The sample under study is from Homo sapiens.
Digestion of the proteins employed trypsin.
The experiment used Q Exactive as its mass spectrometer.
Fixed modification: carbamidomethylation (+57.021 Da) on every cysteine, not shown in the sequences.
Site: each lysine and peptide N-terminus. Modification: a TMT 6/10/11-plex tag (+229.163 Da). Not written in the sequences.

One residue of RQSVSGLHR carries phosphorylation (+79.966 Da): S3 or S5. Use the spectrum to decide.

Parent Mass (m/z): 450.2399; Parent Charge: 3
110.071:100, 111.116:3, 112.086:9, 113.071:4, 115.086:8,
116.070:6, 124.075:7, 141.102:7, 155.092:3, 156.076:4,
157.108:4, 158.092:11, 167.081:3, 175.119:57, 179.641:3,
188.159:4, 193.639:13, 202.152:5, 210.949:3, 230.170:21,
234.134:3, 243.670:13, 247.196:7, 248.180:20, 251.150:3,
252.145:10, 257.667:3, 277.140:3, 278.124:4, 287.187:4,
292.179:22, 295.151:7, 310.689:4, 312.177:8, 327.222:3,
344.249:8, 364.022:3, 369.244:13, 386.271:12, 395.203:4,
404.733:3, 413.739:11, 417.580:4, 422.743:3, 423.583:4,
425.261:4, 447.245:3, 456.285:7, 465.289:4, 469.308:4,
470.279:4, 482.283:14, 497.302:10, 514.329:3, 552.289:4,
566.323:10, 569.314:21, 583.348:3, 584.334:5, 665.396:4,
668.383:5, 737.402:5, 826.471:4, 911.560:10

The fragment evidence, y5 at 569.314 and y6 at 668.383, agrees with S3 but not with S5. Localized to S3: RQS(ph)VSGLHR.

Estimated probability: 99%
Interpreted peaks: {"175.12": "y1", "312.18": "y2", "425.26": "y3", "482.28": "y4", "569.31": "y5", "668.38": "y6", "386.27": "b1", "193.64": "b1++", "514.33": "b2", "257.67": "b2++", "157.11": "y1-H2O", "158.09": "y1-NH3", "295.15": "y2-NH3", "552.29": "y5-NH3", "737.40": "y7-H3PO4", "497.30": "b2-NH3", "583.35": "b3-H3PO4", "292.18": "b3-H3PO4++", "826.47": "b6-H3PO4", "413.74": "b6-H3PO4++", "470.28": "b7-H3PO4++", "417.58": "parent-H3PO4+++", "251.15": "internal-LH", "395.20": "internal-SGLH", "110.07": "imm H", "112.09": "imm R-NH3", "230.17": "tag ion"}